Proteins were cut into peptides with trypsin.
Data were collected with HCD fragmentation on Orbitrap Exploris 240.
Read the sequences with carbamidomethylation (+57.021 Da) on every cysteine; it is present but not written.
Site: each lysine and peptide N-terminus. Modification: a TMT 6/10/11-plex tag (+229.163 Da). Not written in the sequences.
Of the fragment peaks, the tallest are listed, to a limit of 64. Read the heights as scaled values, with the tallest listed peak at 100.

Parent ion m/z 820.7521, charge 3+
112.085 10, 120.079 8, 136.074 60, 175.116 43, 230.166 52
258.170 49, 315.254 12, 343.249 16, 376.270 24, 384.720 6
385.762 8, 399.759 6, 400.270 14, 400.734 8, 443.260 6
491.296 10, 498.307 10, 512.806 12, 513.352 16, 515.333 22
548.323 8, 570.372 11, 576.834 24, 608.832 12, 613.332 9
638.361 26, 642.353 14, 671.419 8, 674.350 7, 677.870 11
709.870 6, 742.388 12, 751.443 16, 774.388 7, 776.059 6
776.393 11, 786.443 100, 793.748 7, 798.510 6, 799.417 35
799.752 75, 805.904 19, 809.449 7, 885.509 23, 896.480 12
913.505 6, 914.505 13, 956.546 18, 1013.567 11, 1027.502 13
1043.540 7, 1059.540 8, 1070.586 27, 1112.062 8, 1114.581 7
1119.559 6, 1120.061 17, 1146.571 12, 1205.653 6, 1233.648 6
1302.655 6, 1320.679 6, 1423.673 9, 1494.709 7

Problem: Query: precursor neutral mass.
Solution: First m/z − 1.00728, then × 3: 2459.234 Da.

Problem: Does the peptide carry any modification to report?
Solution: Yes. The peptide carries the following: oxidation on M15.

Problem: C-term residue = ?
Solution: Arginine [R].

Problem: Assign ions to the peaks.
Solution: 175.116 y1 +R, 515.333 y4 +AIR, 258.170 y4++, 343.249 b1 +I, 400.270 b2 +G, 513.352 b3 +L, 570.372 b4 +G, 671.419 b5 +T, 786.443 b6 +D, 885.509 b7 +V, 956.546 b8 +A, 1013.567 b9 +G, 1070.586 b10 +G, 1233.648 b11 +Y, 1320.679 b12 +S, 498.307 y4-NH3, 613.332 y5-NH3, 913.505 y8-CH4SO, 315.254 a1, 1205.653 a11, 799.417 p-CH4SO+++, 112.085 imm(R-NH3), 136.074 imm(Y), 230.166 cleaved tag, 799.752 p-CH4SO+++ iso1

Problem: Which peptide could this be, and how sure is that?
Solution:
* IGLGTDVAGGYSYSM[Oxidation]LDAIRR (confidence 99%)
Another precursor seems to contribute: KM[Oxidation]GAPEAGMAEYLFDK (3+), giving 376.270 y1, 491.296 y2, 638.361 y3, 751.443 y4, 914.505 y5, 1043.540 y6, 1114.581 y7